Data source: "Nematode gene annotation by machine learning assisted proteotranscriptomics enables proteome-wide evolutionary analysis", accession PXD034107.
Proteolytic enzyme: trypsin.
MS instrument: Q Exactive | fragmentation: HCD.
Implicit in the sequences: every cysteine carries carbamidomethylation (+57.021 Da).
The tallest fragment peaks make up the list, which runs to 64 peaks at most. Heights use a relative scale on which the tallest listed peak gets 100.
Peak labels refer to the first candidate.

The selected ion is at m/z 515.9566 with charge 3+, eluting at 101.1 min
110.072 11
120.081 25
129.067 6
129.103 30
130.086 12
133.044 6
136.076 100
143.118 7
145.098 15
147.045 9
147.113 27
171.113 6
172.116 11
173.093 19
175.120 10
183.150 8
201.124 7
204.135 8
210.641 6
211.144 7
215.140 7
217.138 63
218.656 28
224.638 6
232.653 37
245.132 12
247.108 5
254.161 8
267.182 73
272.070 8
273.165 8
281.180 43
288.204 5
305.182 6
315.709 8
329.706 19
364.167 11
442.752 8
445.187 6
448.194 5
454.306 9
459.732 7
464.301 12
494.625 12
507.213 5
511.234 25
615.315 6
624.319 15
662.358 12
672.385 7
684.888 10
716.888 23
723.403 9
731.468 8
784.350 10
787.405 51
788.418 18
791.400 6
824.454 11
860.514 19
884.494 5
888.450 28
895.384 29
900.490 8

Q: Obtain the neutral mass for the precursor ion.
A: 1544.848 Da = 3 × (m/z − 1.00728).

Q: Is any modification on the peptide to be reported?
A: Yes, as follows: oxidation on M9.

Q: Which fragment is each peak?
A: [(129.10, "y1-H2O"), (130.09, "y1-NH3"), (147.11, "y1"), (175.12, "b3-H2O++"), (183.15, "a2"), (201.12, "y4-NH3++"), (211.14, "b2"), (232.65, "b4++"), (281.18, "b5++"), (329.71, "b6++"), (442.75, "b8++"), (464.30, "b4"), (494.63, "p-CH4SO+++"), (662.36, "y6"), (684.89, "y13-CH4SO++"), (716.89, "y13++"), (791.40, "y7"), (824.45, "y8-CH4SO"), (884.49, "b8"), (888.45, "y8")]

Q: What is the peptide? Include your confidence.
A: LPRPPPPEM[Oxidation]PASLK
Estimated confidence: almost certain
Competing matches: none found

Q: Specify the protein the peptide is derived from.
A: Phosphate carrier protein, mitochondrial (F01G4.6, P40614), residues 320 to 333 (other genes whose proteins hold it: 1).